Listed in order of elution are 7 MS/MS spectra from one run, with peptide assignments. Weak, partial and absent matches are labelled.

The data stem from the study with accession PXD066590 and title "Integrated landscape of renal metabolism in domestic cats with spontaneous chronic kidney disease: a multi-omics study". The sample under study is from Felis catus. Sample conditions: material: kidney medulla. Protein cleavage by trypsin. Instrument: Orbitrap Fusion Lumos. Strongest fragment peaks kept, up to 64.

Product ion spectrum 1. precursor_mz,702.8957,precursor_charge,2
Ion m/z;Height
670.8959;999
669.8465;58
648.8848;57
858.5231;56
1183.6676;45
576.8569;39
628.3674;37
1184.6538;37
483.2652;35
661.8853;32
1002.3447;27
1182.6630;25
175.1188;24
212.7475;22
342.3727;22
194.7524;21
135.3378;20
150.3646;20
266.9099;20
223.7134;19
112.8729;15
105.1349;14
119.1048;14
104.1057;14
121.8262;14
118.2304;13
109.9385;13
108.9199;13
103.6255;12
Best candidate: no reliable match

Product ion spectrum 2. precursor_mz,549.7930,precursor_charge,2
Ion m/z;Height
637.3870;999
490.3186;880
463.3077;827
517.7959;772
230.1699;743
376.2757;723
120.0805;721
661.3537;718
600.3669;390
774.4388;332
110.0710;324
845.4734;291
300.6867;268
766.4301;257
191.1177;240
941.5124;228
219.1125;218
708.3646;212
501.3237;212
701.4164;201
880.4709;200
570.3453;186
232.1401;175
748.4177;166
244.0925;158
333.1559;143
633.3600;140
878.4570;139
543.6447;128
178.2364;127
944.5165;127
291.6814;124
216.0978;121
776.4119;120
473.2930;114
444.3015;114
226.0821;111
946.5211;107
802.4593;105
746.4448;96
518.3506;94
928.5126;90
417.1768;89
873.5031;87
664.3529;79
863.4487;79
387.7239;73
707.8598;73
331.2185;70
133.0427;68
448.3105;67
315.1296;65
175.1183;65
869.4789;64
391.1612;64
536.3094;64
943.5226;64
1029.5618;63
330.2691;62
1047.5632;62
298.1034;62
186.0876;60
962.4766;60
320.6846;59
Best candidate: no peptide assigned
Part of the spectrum fits: (+229.16)-TLGC(+57.02)LATTHSK(+229.16), charge 3, m/z 549.65; its peaks: y1 376.2757, b2 444.3015, y2 463.3077, b3 501.3237, y3 600.3669, b4 661.3537, y4 701.4164, b5 774.4388, y5 802.4593, b6 845.4734, y6 873.5031, b7 946.5211

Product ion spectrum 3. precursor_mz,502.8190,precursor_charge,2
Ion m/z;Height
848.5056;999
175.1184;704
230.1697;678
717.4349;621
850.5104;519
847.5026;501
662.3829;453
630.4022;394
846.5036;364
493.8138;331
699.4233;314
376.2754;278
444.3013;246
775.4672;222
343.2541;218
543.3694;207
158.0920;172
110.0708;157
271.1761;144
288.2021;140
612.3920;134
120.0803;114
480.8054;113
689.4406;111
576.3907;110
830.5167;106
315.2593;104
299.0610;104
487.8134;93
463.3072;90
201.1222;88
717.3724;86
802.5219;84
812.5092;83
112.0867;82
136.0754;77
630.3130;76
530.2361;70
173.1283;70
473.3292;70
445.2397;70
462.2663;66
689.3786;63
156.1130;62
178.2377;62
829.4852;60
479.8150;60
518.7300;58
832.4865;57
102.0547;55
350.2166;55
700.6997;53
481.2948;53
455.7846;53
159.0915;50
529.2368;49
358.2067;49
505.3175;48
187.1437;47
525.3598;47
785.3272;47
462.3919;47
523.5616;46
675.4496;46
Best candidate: unassigned

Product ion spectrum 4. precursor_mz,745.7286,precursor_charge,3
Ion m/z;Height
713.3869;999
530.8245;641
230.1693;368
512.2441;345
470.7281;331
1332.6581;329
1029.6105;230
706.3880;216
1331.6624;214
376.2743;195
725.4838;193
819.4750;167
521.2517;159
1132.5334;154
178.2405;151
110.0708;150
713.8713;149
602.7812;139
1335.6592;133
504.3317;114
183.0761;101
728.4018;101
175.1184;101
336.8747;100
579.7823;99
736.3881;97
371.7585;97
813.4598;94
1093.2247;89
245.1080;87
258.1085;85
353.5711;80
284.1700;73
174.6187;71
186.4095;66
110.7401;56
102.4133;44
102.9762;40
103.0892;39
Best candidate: none found

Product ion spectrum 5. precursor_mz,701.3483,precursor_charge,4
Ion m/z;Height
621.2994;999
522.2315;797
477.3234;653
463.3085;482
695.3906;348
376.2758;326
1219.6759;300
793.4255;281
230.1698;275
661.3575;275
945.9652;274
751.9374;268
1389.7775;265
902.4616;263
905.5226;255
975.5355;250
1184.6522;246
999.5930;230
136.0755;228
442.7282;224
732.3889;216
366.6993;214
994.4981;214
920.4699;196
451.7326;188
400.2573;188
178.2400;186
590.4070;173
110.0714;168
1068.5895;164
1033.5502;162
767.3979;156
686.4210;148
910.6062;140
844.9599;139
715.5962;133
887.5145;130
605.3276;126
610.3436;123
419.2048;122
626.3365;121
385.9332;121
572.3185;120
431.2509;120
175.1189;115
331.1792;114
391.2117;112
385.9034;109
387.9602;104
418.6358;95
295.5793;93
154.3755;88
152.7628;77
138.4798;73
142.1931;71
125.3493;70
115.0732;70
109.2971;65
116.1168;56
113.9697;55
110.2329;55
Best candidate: no peptide assigned
Part of the spectrum fits: (+229.16)-MATQASTLYSNNITK(+229.16), charge 3, m/z 701.05; its peaks: y1 376.2758, y2 477.3234, y3 590.4070, b4 661.3575, b5 732.3889, y6 905.5226, b7 920.4699, b8 1033.5502, y7 1068.5895

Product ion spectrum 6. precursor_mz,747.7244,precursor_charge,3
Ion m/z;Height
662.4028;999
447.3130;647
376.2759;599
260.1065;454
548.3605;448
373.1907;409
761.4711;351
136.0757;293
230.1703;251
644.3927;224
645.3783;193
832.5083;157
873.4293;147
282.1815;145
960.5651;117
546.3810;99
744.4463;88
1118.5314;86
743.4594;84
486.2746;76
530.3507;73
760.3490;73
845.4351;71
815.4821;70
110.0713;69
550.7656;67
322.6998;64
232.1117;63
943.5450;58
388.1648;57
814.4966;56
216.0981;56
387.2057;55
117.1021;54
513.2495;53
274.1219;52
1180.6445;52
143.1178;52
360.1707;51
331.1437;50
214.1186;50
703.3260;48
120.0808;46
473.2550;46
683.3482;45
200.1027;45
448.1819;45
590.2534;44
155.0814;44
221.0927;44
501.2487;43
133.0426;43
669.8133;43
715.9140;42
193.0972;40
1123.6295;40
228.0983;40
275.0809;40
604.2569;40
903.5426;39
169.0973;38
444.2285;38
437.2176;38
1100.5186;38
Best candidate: unknown

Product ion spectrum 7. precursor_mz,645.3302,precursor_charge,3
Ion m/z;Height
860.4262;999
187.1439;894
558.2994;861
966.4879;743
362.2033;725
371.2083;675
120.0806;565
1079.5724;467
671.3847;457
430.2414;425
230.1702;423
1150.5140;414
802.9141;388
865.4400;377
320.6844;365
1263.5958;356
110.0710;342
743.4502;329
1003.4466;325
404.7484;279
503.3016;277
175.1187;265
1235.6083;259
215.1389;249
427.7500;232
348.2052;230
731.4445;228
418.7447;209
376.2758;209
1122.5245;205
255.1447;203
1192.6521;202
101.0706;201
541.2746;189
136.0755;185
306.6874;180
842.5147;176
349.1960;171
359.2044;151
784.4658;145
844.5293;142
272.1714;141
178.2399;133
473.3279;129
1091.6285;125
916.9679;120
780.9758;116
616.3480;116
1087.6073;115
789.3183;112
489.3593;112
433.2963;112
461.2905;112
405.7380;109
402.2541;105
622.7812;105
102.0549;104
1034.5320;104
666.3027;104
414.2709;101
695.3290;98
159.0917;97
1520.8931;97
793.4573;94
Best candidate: unknown